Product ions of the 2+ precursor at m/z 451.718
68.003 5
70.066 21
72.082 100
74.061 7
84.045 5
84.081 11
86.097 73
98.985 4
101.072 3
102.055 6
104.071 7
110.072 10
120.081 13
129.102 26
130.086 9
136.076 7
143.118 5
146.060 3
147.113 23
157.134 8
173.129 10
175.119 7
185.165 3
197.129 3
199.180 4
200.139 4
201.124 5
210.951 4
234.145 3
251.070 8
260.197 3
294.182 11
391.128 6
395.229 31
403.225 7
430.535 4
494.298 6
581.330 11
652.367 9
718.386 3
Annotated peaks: y1 147.113, y2 294.182, y3 395.229, y4 494.298, y5 581.330, y6 652.367, b2 251.070, y1-18 129.102, y1-17 130.086, b4-18 391.128, int VT-28 173.129, int VT 201.124, Imm-V 72.082, Imm-T 74.061, Imm-K-17 84.081, Imm-F 120.081
Sequences that fit:
* VC(+47.98)ASVTFK, 90%
Elemental formula: C38H63N9O14S
Calculated monoisotopic mass: 901.4215 Da
Matched intensity: 58%
Bonds covered: 6 of 7
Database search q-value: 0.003
From protein: Exportin-2 (CSE1L, P55060)
Species: Homo sapiens
Measured neutral mass: 901.421 Da
Stretches of unproven order: V1-C2

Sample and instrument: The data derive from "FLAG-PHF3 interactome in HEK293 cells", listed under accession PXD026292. This sample is of Homo sapiens origin. The sample: strain: HEK293T; material: cells (anti-FLAG immunoprecipitate); treatment: empty vector control; time: 48 h after transfection; extract: glycine eluate, trypsin digest. The digesting enzyme was trypsin. Spectra were recorded on Q Exactive using HCD fragmentation.